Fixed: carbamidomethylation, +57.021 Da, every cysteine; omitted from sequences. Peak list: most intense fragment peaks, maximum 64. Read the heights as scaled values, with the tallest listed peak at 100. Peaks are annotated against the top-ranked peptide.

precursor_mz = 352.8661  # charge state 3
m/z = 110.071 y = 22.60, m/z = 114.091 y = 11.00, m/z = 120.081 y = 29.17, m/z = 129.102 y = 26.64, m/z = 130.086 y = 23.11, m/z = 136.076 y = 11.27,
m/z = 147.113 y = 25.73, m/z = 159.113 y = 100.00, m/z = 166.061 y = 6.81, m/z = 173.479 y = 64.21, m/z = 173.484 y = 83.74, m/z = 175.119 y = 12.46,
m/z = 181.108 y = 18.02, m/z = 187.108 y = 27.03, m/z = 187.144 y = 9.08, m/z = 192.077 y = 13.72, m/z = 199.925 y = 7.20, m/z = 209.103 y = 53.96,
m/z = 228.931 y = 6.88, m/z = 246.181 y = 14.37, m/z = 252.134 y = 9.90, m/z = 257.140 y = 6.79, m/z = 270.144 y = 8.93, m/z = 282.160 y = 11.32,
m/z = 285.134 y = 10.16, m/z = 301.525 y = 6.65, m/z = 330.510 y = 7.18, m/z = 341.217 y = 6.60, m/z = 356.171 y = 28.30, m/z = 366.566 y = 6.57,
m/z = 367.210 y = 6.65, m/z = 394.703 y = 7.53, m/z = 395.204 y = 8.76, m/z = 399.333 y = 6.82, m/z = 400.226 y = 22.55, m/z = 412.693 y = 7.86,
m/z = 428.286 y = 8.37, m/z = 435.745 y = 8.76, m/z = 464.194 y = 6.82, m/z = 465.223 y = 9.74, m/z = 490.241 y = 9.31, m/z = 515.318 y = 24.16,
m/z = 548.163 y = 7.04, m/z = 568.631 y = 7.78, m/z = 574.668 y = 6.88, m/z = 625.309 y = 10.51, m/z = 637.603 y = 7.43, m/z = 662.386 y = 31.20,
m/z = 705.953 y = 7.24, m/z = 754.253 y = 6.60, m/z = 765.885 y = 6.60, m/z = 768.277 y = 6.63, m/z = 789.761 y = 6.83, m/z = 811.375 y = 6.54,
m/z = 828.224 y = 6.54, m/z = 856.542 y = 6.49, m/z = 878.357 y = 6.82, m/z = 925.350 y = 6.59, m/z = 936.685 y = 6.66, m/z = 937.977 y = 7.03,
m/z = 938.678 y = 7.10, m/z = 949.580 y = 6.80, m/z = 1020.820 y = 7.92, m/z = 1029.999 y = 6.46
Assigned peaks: 147.113 = y1, 246.181 = y2, 159.113 = y3 2+, 515.318 = y5, 662.386 = y6, 400.226 = y7 2+, 435.745 = y8 2+, 187.108 = b2, 395.204 = b4, 129.102 = y1-H2O, 130.086 = y1-NH3, 367.210 = a4, 252.134 = int PTA-H2O, 270.144 = int PTA, 356.171 = int AHF, 110.071 = Imm-H, 120.081 = Imm-F
Possible identities:
#1 SVAHFPTAVK [0.99]
PTMs: none; Formula: C49H77N13O13; Theoretical neutral mass: 1055.5764 Da; Mass error: +0.1 ppm; Explained intensity: 43%; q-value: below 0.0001; Taxon: Chlamydomonas reinhardtii

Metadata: organism=Chlamydomonas reinhardtii. Sample details: material: soluble secretome of mating gametes; extract: SDS-PAGE gel slice, tryptic digest. Proteins were proteolysed with trypsin. Recorded with HCD fragmentation (instrument: Orbitrap Fusion).